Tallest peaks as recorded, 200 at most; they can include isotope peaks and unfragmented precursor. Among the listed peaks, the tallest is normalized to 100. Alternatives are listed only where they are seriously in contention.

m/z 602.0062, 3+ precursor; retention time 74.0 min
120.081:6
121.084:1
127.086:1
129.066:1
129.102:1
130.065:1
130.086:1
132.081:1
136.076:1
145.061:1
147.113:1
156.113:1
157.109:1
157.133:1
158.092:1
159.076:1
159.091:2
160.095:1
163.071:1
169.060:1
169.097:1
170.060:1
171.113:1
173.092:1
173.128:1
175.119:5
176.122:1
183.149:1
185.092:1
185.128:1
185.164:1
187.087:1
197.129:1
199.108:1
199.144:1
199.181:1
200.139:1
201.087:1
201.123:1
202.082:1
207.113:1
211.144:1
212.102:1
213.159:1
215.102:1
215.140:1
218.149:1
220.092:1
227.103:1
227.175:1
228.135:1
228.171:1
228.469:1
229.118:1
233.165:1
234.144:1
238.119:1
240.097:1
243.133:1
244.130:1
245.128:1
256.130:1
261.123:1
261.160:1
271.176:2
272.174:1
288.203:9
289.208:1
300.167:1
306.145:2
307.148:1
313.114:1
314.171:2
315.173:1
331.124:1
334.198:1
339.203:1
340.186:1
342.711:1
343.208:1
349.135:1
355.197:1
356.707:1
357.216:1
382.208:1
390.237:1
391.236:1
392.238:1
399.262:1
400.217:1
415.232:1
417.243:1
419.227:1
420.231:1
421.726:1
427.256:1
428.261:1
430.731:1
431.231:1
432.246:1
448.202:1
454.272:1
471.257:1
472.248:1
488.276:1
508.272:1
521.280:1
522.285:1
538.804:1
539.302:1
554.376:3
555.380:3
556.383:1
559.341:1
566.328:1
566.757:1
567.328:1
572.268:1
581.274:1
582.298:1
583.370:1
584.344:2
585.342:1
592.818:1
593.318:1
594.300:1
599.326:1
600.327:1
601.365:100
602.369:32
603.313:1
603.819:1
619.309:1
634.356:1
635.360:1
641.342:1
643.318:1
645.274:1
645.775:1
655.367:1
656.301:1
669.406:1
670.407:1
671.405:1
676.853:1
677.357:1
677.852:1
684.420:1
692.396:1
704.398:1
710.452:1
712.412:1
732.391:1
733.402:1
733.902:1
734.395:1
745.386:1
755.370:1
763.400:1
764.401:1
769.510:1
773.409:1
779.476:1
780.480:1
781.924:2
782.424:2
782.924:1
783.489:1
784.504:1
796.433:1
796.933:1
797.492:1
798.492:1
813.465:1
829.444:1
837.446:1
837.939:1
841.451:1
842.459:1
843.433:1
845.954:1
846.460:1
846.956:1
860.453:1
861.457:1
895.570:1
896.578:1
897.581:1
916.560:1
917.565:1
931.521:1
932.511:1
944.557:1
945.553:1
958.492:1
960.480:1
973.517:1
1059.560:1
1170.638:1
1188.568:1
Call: IVVRLESFPELMTAAK 99%
Modified residues: none | Formula: C82H138N20O23S | Intensity explained: 13% | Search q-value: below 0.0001 | Source protein: POZ-, AT hook-, and zinc finger-containing protein 1 (PATZ1, Q9HBE1) | Position in protein: 126-141 | Neutral mass: 1802.997 Da
Annotated peaks: 120.081 = immonium F, 121.084 = immonium F isotope, 129.102 = y1-H2O, 130.086 = y1-NH3, 147.113 = y1, 185.164 = a2, 200.139 = y2-H2O, 201.123 = y2-NH3, 213.159 = b2, 218.149 = y2, 244.130 = TAA internal, 271.176 = y3-H2O, 340.186 = PEL internal, 382.208 = y7++, 390.237 = y4, 421.726 = y8-H2O++, 430.731 = y8++, 431.231 = y8++ isotope, 521.280 = y5, 522.285 = y5 isotope, 634.356 = y6, 635.360 = y6 isotope, 710.452 = b6, 745.386 = y7-H2O, 763.400 = y7, 764.401 = y7 isotope, 779.476 = b7-H2O, 780.480 = b7-H2O isotope, 796.433 = y14++, 796.933 = y14++ isotope, 797.492 = b7, 798.492 = b7 isotope, 829.444 = b15++, 837.446 = y15-NH3++, 843.433 = y8-NH3, 845.954 = y15++, 846.460 = y15++ isotope, 846.956 = y15++ 2nd isotope, 860.453 = y8, 861.457 = y8 isotope, 916.560 = a8, 917.565 = a8 isotope, 944.557 = b8, 945.553 = b8 isotope, 1170.638 = b10

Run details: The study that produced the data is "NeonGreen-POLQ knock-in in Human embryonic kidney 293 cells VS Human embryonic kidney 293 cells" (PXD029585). In terms of species, the sample is from Homo sapiens. The sample: strain: HEK-293T; material: nuclear extract; extract: mNeonGreen-Trap immunoprecipitation. The proteins underwent trypsin digestion. Note that the data were acquired on Orbitrap Exploris 480 with HCD fragmentation.